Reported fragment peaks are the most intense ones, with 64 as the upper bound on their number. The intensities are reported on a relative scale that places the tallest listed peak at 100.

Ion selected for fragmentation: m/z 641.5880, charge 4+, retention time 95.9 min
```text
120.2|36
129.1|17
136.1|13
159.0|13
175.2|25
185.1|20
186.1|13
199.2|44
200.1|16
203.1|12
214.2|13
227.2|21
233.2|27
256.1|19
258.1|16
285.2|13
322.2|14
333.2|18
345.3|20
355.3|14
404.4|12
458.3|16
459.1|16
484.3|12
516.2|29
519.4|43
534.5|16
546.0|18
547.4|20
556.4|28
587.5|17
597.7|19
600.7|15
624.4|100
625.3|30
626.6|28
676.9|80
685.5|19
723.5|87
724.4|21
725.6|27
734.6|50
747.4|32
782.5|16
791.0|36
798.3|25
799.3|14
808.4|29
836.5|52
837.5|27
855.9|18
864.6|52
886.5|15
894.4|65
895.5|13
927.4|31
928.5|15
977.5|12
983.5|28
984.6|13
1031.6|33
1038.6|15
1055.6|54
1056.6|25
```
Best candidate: VRPGVDVLFLDTGYHFAETIGTR
Reliability: almost certain, 99%
Next best: none close
Error: -0.1 ppm | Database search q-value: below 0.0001 | Species: Mycolicibacterium smegmatis | Precursor neutral mass: 2562.323 Da | Residues the ladder does not order: V1-R2, P3-D6, A17-E18, T19-I20, G21-T22
Matched peaks:
120.2  immonium F
136.1  immonium Y
175.2  y_1
256.1  b_2
333.2  y_3
516.2  y_9++
547.4  y_5
624.4  b_6
625.3  b_6 13C
626.6  y_11++
676.9  y_12++
685.5  b_13++
723.5  b_7
724.4  b_7 13C
734.6  y_13++
747.4  y_7
791.0  y_14++
836.5  b_8
837.5  b_8 13C
864.6  y_15++
894.4  y_8
895.5  y_8 13C
983.5  b_9
984.6  b_9 13C
1031.6  y_9

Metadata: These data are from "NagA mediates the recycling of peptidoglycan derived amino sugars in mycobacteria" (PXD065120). Sample species: Mycolicibacterium smegmatis. Sample conditions: material: whole cells; medium: Middlebrook 7H9; time: mid-exponential phase (OD600 0.8); genotype: wild type. The protein sample was treated with trypsin for digestion. Recorded on Orbitrap Fusion. Low-resolution MS/MS; allow 0.5 m/z on fragment masses.